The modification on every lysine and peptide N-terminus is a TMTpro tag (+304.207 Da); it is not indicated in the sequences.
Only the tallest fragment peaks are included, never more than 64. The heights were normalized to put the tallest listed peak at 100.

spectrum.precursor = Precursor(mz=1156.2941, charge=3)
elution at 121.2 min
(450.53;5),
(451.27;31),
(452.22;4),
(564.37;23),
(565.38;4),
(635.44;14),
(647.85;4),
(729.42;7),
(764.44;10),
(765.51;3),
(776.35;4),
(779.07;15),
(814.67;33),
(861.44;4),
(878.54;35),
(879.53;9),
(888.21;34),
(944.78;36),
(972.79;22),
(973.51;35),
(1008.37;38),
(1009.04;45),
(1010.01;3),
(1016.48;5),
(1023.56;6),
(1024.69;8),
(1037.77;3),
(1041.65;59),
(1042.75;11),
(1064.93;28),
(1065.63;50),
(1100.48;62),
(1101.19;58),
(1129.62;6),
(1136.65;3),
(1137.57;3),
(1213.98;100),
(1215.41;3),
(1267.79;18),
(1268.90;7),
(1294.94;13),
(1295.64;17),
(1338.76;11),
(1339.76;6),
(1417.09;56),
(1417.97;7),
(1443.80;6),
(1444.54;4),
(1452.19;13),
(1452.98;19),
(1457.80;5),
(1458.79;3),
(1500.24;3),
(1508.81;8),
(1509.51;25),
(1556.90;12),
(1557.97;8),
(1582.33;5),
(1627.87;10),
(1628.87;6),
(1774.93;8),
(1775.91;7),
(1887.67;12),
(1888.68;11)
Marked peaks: y1 (451.27); y2 (564.37); y3 (635.44); y4 (764.44); y5 (878.54); y6 (1041.65); y8 (1267.79); y9 (1338.76); b4 (776.35); b8^2 (647.85); b9 (1457.80); b9^2 (729.42); b10 (1556.90); b10^2 (779.07); b11 (1627.87); b11^2 (814.67); b12 (1774.93); b12^2 (888.21); b13^2 (944.78); b14^2 (972.79); b15^2 (1008.37); b16^2 (1064.93); b17^2 (1100.48); b19^2 (1213.98); b20^2 (1295.64); b22^2 (1417.09); b23^2 (1452.19); b24^2 (1508.81); y5-NH3 (861.44); y6-H2O (1023.56); y7-H2O (1136.65); y1 iso1 (452.22); y2 iso1 (565.38); y4 iso1 (765.51); y5 iso1 (879.53); y6 iso1 (1042.75); y8 iso1 (1268.90); y9 iso1 (1339.76); b9 iso1 (1458.79); b10 iso1 (1557.97); b11 iso1 (1628.87); b12 iso1 (1775.91)
Potential peptides:
- DQEVNFQEYVAFLGALALIYNEALK (high)
Calculated mass: 3465.8681 Da
Precursor mass error: -2.2 ppm
Backbone bonds with an ion: 17 of 24
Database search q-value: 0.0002
Protein: Protein S100-A6 (S100a6, P14069)
Protein positions: 65-89
Species: Mus musculus
Order not fixed by the main ion series: D1-V4, N5-E8

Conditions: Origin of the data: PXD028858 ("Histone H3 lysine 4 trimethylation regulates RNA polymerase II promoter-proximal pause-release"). Organism of origin: Mus musculus. Sample conditions: strain: E14 embryonic stem cells, DPY30-mAID; material: cells; extract: immunoprecipitate; mixed conditions: vehicle (DMSO) 0 h and auxin 8 h; anti-RNA polymerase II and IgG control pull-downs. Digestion was done with trypsin. Note that the data were acquired on Orbitrap Fusion Lumos with CID fragmentation. Fragment masses are of low resolution, good to about 0.5 m/z.